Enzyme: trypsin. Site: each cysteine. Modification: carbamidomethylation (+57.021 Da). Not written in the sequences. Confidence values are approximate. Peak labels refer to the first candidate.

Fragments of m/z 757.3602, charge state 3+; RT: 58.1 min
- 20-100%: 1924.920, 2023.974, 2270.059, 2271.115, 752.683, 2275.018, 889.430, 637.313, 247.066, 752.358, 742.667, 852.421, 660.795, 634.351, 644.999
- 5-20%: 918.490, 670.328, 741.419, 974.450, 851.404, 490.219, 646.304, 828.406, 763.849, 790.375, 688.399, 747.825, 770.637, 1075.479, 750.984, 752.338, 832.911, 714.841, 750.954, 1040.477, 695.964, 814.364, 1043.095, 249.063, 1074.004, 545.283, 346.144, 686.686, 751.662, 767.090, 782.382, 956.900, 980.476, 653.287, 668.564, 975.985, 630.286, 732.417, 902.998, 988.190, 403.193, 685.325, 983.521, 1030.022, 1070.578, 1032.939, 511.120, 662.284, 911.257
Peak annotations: 1924.920 -> y16 | 2023.974 -> y17 | 2270.059 -> p | 889.430 -> y15++ | 637.313 -> y5 | 851.404 -> y7 | 490.219 -> b8++ | 752.338 -> y6 | 346.144 -> b3
What it could be:
#1 DMVFNDRTPELTVDPETYK (highly likely)
Formula: C99H152N24O35S
Precursor error: +0.7 ppm
Intensity explained: 28%
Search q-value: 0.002
Residues the ladder does not order: D1-M2, N5-T8, P9-T12, P15-K19